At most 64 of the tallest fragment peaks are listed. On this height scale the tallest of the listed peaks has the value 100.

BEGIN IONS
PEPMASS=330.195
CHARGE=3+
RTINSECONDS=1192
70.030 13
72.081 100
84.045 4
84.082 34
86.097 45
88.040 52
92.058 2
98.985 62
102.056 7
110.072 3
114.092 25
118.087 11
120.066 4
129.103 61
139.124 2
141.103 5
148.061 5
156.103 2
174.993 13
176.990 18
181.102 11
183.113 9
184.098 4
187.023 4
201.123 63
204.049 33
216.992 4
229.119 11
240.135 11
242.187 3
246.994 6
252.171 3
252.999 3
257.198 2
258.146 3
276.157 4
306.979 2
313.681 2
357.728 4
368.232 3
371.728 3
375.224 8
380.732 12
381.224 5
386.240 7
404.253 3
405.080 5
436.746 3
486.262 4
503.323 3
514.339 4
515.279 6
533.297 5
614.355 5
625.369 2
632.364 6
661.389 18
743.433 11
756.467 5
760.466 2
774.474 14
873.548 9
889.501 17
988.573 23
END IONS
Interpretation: DLKEKKEV (95%)
Monoisotopic mass: 987.5601 Da | Explained intensity: 54% | Bonds covered: 7 of 7 | From protein: Prothymosin alpha (PTMA, P06454) | Taxon: Homo sapiens | Measured neutral mass: 987.563 Da
Identified fragments: 72.081 immonium V, 84.045 immonium E-H2O, 84.082 immonium K-NH3, 86.097 immonium L/I, 88.040 a1, 102.056 immonium E, 118.087 y1, 201.123 a2, 229.119 b2, 240.135 int(KE-H2O), 242.187 int(LK), 257.198 int(KK), 258.146 int(KE), 368.232 int(KEK-H2O), 371.728 b6 2+, 375.224 y3, 380.732 y6 2+, 386.240 int(KEK), 486.262 b4, 503.323 y4, 514.339 int(KEKK), 614.355 b5, 632.364 y5, 743.433 y6-NH3, 760.466 y6, 873.548 y7, 988.573 prec

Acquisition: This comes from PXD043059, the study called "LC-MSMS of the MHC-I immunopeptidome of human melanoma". Origin (species): Homo sapiens. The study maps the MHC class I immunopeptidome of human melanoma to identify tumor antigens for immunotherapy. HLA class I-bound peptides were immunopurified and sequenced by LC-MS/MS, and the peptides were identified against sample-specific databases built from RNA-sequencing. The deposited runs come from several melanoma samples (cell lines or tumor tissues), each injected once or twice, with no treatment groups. Which protease was used? None; the peptides were measured undigested. The data come from orbitrap.